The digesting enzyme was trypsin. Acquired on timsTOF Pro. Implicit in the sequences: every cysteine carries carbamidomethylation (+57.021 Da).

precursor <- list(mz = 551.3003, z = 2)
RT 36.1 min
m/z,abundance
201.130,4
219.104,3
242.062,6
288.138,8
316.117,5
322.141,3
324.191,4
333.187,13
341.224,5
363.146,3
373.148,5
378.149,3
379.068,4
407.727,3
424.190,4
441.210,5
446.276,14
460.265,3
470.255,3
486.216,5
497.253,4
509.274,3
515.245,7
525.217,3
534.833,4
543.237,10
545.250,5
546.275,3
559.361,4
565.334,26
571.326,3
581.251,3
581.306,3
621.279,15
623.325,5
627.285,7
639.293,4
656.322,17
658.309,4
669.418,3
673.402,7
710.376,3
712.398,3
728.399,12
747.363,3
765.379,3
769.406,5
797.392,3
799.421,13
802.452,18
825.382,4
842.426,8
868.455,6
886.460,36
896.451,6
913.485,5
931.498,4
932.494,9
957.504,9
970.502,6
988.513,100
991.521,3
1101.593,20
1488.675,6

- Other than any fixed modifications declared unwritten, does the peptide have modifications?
  The answer is no.

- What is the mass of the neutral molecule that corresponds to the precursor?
  Subtract 1.00728 from the m/z and multiply the result by 2: 1100.586 Da.

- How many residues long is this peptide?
  The peptide is 9 residues long.

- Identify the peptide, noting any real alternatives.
  IGEENILWK
Reliability: almost certain, 99%

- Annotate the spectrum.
  333.19 [y2] | 446.28 [y3] | 559.36 [y4] | 673.40 [y5] | 802.45 [y6] | 931.50 [y7] | 988.51 [y8] | 543.24 [b5] | 656.32 [b6] | 769.41 [b7] | 913.49 [y7-H2O] | 970.50 [y8-H2O] | 639.29 [b6-NH3] | 515.25 [a5] | 1101.59 [prec] | 486.22 [internal-EENI]

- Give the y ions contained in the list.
  y2, y3, y4, y5, y6, y7 and y8.

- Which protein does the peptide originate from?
  GH3 auxin-responsive promoter (SAMN05444388_101920, A0A1M5HMD0), residues 82 to 90.